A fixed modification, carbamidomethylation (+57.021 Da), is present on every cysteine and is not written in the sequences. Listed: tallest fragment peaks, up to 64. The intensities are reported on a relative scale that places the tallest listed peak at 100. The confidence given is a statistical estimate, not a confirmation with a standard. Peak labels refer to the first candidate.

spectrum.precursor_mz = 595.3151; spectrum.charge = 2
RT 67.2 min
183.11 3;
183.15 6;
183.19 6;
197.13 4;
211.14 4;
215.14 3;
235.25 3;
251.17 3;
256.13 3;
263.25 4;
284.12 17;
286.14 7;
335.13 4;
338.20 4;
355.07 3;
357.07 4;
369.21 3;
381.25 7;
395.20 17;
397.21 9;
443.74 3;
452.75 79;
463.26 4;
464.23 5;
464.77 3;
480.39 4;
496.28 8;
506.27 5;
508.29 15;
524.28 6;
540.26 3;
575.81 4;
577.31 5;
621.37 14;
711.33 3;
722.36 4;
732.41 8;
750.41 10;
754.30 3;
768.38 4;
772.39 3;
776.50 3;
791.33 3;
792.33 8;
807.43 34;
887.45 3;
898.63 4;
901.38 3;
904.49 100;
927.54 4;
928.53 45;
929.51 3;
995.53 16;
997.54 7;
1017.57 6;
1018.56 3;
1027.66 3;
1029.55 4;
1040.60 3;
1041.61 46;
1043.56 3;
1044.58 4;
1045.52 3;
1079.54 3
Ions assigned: y3 +GYR = 395.20, y4 +L = 508.29, y5 +L = 621.37, y6 +E = 750.41, y7 +G = 807.43, y8 +P = 904.49, y8^2 = 452.75, y9 +L = 1017.57, b2 +(carb)-EL = 286.14, y6-18 = 732.41, y8-17 = 887.45, y8-18^2 = 443.74, int. LP-28 = 183.15, int. LP = 211.14, int. PGE = 284.12, int. LPGE = 397.21
Interpretation: (carb)-ELPGELLGYR
Probability: 99%
Alternatives: nothing close
Modifications: carbamylation on the N-terminus | Formula: C53H84N14O17 | Explained intensity: 54% | Backbone bonds with an ion: 7 of 9 | Source protein: Receptor-type tyrosine-protein phosphatase F (PTPRF, P10586) | Protein positions: 845-854 | Organism: Homo sapiens | Observed mass: 1188.616 Da

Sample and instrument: The specimen is from Homo sapiens. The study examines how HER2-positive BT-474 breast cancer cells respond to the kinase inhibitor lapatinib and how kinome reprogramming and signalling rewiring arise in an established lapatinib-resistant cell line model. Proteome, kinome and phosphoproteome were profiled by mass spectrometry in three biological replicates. Sample details: strain: BT-474; material: cultured breast cancer cells; extract: full proteome, hydrophilic strong anion exchange fractionation; fraction: 15. The proteins were cleaved with trypsin. Peptides were fragmented with HCD.